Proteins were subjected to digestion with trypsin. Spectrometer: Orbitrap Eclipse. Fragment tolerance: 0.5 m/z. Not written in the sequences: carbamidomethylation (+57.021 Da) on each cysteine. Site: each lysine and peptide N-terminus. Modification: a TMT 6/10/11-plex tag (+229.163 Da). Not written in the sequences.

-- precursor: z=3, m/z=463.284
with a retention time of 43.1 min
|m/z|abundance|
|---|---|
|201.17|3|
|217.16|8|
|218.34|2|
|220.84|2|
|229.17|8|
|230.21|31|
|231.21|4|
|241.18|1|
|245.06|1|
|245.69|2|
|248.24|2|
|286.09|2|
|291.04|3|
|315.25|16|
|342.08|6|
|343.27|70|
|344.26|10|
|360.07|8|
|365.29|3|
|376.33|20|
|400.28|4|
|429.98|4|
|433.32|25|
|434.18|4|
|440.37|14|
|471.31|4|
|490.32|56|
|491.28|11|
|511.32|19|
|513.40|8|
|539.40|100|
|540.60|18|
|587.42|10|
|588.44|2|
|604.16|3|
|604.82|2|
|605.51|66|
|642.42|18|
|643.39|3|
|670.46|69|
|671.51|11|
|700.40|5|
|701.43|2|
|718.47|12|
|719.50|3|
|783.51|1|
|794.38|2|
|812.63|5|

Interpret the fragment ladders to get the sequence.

The precursor at m/z 463.284 with charge 3+ has a neutral mass of 1386.830 Da.

y series, reading in from the C-terminus, initial value water plus a proton (19.018):
y1 376.33: +357.31 = K(+229.16)
y2 433.32: +56.99 = G
y3 490.32: +57.00 = G
y4 605.51: +115.19 = D
y5 718.47: +112.96 = L/I
From: last y ion; to: whole peptide (MH+); difference: 669.37 = an open gap

b ions: N-terminus first, starting mass one proton (1.007):
b1 343.27: +342.26 = L/I with the terminal +229.16
b2 440.37: +97.10 = P
b3 539.40: +99.03 = V
b4 670.46: +131.06 = M
b5 783.51: +113.05 = L/I

Peptide: LPVMLDGGK | calculated mass: 1386.831 Da. The masses do not tell L from I, so that choice is not read from the ladders.

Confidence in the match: 0.99
Identified fragments: y2++ = 217.16; a1+ = 315.25; b1+ = 343.27; y5++ = 360.07; y1+ = 376.33; y2+ = 433.32; y2+ isotope = 434.18; b2+ = 440.37; y3+ = 490.32; y3+ isotope = 491.28; a3+ = 511.32; b3+ = 539.40; y4+ = 605.51; b4+ = 670.46; b4+ isotope = 671.51; y5+ = 718.47; y5+ isotope = 719.50; b5+ = 783.51